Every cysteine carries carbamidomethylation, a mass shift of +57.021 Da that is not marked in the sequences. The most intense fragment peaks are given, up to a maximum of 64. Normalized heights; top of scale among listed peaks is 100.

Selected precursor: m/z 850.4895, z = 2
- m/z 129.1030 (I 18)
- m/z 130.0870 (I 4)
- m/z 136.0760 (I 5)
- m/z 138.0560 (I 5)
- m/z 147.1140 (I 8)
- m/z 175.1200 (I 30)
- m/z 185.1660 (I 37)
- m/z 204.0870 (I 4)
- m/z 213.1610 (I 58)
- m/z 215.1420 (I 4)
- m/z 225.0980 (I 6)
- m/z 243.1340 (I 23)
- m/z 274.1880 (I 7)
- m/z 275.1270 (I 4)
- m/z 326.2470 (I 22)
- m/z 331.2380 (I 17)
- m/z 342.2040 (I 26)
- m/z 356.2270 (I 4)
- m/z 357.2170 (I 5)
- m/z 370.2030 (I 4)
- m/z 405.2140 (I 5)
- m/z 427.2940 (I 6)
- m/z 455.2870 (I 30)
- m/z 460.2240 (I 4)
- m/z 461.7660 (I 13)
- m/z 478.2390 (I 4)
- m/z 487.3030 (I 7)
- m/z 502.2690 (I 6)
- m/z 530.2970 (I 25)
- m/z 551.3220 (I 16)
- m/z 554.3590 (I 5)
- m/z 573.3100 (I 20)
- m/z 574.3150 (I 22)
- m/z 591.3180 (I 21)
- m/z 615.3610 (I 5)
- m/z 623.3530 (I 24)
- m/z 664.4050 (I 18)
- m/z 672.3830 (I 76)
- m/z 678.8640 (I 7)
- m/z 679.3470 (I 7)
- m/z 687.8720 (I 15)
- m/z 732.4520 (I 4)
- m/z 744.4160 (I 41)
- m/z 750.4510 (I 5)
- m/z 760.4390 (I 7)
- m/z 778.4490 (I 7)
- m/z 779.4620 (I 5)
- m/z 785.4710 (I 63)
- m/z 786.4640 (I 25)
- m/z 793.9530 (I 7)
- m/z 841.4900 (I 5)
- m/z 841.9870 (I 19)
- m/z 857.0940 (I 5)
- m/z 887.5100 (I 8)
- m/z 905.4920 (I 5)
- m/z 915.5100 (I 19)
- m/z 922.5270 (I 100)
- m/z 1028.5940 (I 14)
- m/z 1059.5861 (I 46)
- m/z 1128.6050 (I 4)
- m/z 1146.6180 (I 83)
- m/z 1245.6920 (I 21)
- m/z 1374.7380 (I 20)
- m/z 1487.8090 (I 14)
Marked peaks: 175.1200 (y1) | 274.1880 (y2) | 487.3030 (y4) | 615.3610 (y5) | 672.3830 (y6) | 785.4710 (y7) | 922.5270 (y8) | 461.7660 (y8^2+) | 1059.5861 (y9) | 530.2970 (y9^2+) | 1146.6180 (y10) | 1245.6920 (y11) | 623.3530 (y11^2+) | 1374.7380 (y12) | 687.8720 (y12^2+) | 1487.8090 (y13) | 744.4160 (y13^2+) | 793.9530 (y14^2+) | 213.1610 (b2) | 326.2470 (b3) | 455.2870 (b4) | 554.3590 (b5) | 778.4490 (b7) | 915.5100 (b8) | 1028.5940 (b9) | 356.2270 (y3-17) | 905.4920 (y8-17) | 1128.6050 (y10-18) | 678.8640 (y12-18^2+) | 679.3470 (y12-17^2+) | 760.4390 (b7-18) | 185.1660 (a2) | 427.2940 (a4) | 750.4510 (a7) | 887.5100 (a8) | 841.4900 (p-18^2+) | 841.9870 (p-17^2+) | 215.1420 (internal LE-28) | 225.0980 (internal SH) | 243.1340 (internal LE) | 275.1270 (internal HH) | 342.2040 (internal VLE)
Candidates, best first:
* LVLEVSHHLGQNVVR [secure]
Chemical formula: C75H126N24O21 | Theoretical neutral mass: 1698.9529 Da | Precursor mass error: +6.8 ppm | Explained intensity: 81% | Cleavages seen: 13 of 14 | Residues the ladder does not order: N12-V13

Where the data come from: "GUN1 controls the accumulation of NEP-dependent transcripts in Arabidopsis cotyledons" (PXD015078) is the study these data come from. Origin (species): Arabidopsis thaliana. Conditions of this sample: strain: Col-0; genotype: wild type; material: seedlings (cotyledons); treatment: lincomycin; time: 6 days after sowing; extract: soluble protein fraction. Digestion: trypsin. Acquisition was done on Q Exactive.